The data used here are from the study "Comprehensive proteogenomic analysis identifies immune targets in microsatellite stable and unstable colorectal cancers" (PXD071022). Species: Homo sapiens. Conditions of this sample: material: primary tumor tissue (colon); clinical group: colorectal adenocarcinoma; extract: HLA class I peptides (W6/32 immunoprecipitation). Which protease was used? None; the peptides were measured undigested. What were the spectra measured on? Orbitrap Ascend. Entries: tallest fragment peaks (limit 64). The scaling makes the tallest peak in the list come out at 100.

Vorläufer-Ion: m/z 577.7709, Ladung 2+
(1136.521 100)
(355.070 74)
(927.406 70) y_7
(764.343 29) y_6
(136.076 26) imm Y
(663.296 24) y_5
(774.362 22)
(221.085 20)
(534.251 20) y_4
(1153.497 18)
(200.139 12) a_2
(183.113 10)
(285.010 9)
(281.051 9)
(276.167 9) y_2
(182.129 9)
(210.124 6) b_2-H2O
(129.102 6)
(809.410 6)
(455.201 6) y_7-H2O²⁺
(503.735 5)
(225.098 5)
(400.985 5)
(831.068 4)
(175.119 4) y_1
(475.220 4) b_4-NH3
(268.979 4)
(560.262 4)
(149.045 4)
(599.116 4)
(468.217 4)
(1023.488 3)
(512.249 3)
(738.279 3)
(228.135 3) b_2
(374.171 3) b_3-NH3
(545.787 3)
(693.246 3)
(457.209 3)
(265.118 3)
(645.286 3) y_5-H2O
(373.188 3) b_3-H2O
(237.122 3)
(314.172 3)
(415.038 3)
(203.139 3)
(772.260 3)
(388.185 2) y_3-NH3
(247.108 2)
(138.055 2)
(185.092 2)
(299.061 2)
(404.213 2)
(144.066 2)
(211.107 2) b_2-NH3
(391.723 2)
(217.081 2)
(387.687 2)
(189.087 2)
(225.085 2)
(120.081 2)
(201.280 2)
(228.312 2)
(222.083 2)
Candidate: QVYTEEETR
ID confidence: 99%
Other candidates: n/a
Modified residues: none
Error: +1.8 ppm
Bond coverage: 6 of 8
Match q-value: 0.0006
Organism: Homo sapiens
Precursor neutral mass: 1153.527 Da